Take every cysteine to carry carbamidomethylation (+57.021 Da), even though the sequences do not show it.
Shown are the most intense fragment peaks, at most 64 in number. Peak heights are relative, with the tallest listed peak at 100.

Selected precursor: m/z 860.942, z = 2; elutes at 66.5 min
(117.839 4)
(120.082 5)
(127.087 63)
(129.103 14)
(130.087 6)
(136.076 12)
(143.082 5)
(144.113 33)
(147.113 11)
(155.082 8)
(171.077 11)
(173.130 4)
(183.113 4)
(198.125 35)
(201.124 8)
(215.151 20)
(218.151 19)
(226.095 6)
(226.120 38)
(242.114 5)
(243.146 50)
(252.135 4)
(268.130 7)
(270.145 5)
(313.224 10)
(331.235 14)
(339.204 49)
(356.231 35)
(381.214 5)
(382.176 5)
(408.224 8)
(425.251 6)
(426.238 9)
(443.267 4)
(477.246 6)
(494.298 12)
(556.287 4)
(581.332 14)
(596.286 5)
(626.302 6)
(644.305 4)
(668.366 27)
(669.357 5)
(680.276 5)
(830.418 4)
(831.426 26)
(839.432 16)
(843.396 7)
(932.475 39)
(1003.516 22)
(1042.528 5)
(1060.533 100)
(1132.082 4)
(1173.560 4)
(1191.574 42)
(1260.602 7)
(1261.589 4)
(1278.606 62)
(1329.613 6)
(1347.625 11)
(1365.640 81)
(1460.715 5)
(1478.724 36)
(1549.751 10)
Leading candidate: K(+43.01)ALSSMGATYSSYLAK
Posterior probability: 90%
Monoisotopic mass: 1719.8502 Da; Intensity explained: 78%; From protein: Troponin T, fast skeletal muscle (TNNT3, A0ABM5FL80); Position in protein: 128-143; Taxon: Pogona vitticeps; Precursor neutral mass: 1719.869 Da
Ion assignments:
(117.839 4) none
(120.082 5) none
(127.087 63) none
(129.103 14) y1-H2O
(130.087 6) y1-NH3
(136.076 12) immonium Y
(143.082 5) none
(144.113 33) a1
(147.113 11) y1
(155.082 8) none
(171.077 11) none
(173.130 4) none
(183.113 4) none
(198.125 35) none
(201.124 8) y2-NH3
(215.151 20) a2
(218.151 19) y2
(226.095 6) none
(226.120 38) b2-NH3
(242.114 5) none
(243.146 50) b2
(252.135 4) none
(268.130 7) none
(270.145 5) none
(313.224 10) y3-H2O
(331.235 14) y3
(339.204 49) b3-NH3
(356.231 35) b3
(381.214 5) none
(382.176 5) none
(408.224 8) none
(425.251 6) b4-H2O
(426.238 9) b4-NH3
(443.267 4) b4
(477.246 6) none
(494.298 12) y4
(556.287 4) none
(581.332 14) y5
(596.286 5) y11++
(626.302 6) none
(644.305 4) b6-NH3
(668.366 27) y6
(669.357 5) none
(680.276 5) none
(830.418 4) none
(831.426 26) y7
(839.432 16) none
(843.396 7) none
(932.475 39) y8
(1003.516 22) y9
(1042.528 5) y10-H2O
(1060.533 100) y10
(1132.082 4) none
(1173.560 4) y11-H2O
(1191.574 42) y11
(1260.602 7) y12-H2O
(1261.589 4) y12-NH3
(1278.606 62) y12
(1329.613 6) none
(1347.625 11) y13-H2O
(1365.640 81) y13
(1460.715 5) y14-H2O
(1478.724 36) y14
(1549.751 10) y15

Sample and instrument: Species listed for the study: Anolis carolinensis and Pogona vitticeps. The proteins had been digested by trypsin. Fragmentation: HCD; instrument: Orbitrap Exploris 480.